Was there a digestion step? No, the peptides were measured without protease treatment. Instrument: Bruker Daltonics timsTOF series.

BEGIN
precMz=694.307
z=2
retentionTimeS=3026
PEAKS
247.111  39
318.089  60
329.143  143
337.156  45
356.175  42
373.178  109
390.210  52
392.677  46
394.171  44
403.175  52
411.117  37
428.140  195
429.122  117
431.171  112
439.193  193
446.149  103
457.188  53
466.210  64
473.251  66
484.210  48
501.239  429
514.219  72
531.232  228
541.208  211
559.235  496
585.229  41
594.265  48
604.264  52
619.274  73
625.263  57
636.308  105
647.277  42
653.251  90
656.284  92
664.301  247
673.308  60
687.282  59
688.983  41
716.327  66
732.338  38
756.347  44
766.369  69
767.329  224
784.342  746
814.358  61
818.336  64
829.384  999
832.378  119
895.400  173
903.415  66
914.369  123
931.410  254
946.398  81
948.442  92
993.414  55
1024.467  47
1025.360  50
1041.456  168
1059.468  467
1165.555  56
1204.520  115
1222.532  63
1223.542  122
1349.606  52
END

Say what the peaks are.
829.384 = y6 | 784.342 = b7 | 559.235 = b5 | 1059.468 = b9 | 501.239 = int(PQFQ) | 931.410 = b8 | 664.301 = int(PQFQY) | 531.232 = a5 | 428.140 = b4-18 | 439.193 = y3-18 | 1041.456 = b9-18 | 429.122 = b4-17 | 1204.520 = b10-18 | 431.171 = int(SDDL) | 446.149 = b4 | 656.284 = b6 | 903.415 = a8 | 1222.532 = b10 | 318.089 = int(SDD) | 756.347 = a7 | 732.338 = y5

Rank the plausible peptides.
QSDDLPQFQYF
Probability: 99%

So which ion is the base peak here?
m/z 829.384 is identified as y6, representing the last 6 residues (PQFQYF), charge 1+.

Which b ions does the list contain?
b4, b5, b6, b7, b8, b9 and b10.

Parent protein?
Stonin-1 (STON1, Q9Y6Q2), residues 166 to 176.